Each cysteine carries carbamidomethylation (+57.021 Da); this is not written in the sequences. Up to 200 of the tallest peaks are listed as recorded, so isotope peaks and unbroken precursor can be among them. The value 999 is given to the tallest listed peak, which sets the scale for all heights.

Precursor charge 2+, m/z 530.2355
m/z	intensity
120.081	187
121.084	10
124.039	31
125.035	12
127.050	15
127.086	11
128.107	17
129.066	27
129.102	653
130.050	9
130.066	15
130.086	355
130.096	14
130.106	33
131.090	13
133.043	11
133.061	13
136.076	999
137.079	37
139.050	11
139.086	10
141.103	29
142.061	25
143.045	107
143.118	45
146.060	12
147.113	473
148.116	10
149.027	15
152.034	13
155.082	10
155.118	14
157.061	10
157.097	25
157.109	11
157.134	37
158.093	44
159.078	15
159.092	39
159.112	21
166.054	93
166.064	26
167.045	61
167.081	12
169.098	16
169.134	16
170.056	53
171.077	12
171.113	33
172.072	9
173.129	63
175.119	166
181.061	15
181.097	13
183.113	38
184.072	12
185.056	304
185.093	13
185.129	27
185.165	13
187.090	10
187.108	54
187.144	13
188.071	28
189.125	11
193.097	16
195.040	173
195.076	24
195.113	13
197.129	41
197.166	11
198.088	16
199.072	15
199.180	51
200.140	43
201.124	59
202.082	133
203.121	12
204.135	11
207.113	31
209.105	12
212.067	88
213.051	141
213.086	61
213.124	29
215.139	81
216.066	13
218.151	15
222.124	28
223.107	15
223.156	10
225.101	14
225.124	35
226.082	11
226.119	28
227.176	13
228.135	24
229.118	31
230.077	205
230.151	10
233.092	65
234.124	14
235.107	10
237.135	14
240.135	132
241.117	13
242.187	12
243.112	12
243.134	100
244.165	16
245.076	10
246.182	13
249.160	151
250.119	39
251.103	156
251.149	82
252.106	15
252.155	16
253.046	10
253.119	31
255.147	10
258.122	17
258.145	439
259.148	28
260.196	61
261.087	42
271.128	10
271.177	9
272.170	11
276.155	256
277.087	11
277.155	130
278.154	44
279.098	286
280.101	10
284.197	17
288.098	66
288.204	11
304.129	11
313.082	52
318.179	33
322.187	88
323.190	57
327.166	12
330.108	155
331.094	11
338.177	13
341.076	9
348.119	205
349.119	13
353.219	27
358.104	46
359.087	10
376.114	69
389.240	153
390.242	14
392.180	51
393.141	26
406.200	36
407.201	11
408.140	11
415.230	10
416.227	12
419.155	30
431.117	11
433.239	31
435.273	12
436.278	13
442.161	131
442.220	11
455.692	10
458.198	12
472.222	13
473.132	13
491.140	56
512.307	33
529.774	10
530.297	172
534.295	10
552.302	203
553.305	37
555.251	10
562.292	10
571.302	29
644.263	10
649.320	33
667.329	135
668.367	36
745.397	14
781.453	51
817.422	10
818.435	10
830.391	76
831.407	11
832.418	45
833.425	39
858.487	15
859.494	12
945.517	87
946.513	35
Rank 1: DNYDYLEK
Confidence in the match: secure
Close rivals: none in contention
Modified residues: none | Elemental formula: C47H66N10O18 | Precursor mass error: +0.7 ppm | Share of listed intensity explained: 53% | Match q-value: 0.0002 | Taxon: Treponema denticola | Observed mass: 1058.456 Da
Fragment matches: 147.113 (y1), 276.155 (y2), 389.240 (y3), 552.302 (y4), 667.329 (y5), 830.391 (y6), 230.077 (b2), 393.141 (b3), 129.102 (y1-H2O), 130.086 (y1-NH3), 258.145 (y2-H2O), 534.295 (y4-H2O), 649.320 (y5-H2O), 212.067 (b2-H2O), 213.051 (b2-NH3), 376.114 (b3-NH3), 491.140 (b4-NH3), 202.082 (a2), 215.139 (int. LE-CO), 225.124 (int. LE-H2O), 243.134 (int. LE), 249.160 (int. YL-CO), 251.103 (int. YD-CO), 277.155 (int. YL), 279.098 (int. YD), 392.180 (int. DYL), 406.200 (int. YLE), 442.161 (int. YDY), 136.076 (Imm-Y), 131.090 (y1-NH3 M+1), 137.079 (Imm-Y M+1), 148.116 (y1 M+1), 252.106 (int. YD-CO M+1), 259.148 (y2-H2O M+1), 280.101 (int. YD M+1), 390.242 (y3 M+1), 407.201 (int. YLE M+1), 553.305 (y4 M+1)
Likely interfering peptide: ISLVRPDMK, 2+, precursor 529.80. Ions: 201.124 (b2), 278.154 (y2), 745.397 (y6), 781.453 (b7), 858.487 (y7), 945.517 (y8)

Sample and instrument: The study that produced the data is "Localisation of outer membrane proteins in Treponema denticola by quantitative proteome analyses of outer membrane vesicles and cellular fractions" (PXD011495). Organism(s): Treponema denticola ATCC 35405. Proteolytic enzyme: trypsin. The instrument used was Q Exactive.